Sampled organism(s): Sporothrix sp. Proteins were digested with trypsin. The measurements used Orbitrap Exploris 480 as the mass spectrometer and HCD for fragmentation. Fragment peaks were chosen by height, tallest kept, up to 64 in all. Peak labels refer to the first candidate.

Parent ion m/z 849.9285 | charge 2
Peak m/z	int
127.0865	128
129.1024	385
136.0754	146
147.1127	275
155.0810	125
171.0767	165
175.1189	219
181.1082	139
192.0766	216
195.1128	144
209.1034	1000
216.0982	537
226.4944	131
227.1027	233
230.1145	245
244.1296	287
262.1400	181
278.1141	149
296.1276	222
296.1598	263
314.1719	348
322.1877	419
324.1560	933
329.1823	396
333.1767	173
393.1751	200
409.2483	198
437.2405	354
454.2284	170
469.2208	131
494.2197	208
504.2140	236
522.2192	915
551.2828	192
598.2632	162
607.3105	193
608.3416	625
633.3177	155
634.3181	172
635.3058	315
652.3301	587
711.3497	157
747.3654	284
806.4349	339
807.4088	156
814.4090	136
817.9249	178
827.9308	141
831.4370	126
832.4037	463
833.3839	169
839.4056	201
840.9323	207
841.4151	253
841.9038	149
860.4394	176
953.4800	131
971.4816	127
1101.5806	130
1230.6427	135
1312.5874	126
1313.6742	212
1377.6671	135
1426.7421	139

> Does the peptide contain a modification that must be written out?
Modified: yes (oxidation on M4).

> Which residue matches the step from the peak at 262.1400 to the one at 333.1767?
Difference 71.0367, in line with alanine (A) (residue mass 71.0371).

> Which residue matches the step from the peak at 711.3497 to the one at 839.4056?
The distance between the peaks is 128.0559, which fits the residue mass of glutamine (Q), 128.0586.

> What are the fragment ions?
y1 +K 147.1127, y2 +D 262.1400, y3 +A 333.1767, y7 633.3177, y8 +N 747.3654, y9 +I 860.4394, y11 +IQ 1101.5806, y12 +E 1230.6427, y13 +M[Oxidation] 1377.6671, y15 2+ +HL 814.4090, b2 +AH 209.1034, b3 +L 322.1877, b4 +M[Oxidation] 469.2208, b5 +E 598.2632, b6 +I 711.3497, b7 +Q 839.4056, b12 2+ 634.3181, y1-H2O 129.1024, y2-H2O 244.1296, y10-NH3 971.4816, y12-NH3 2+ 607.3105, y13-CH4SO 1313.6742, a2 181.1082, parent-CH4SO 2+ 817.9249, parent-H2O 2+ 840.9323, parent-NH3 2+ 841.4151

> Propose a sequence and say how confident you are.
AHLM[Oxidation]EIQINGGSVADK, 99%

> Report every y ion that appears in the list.
y1, y2, y3, y7, y8, y9, y11, y12, y13 and y15.

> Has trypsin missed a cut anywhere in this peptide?
None were missed.

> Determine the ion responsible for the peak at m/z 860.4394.
At m/z 860.4394: y9, corresponding to the last 9 residues (INGGSVADK), charge 1+.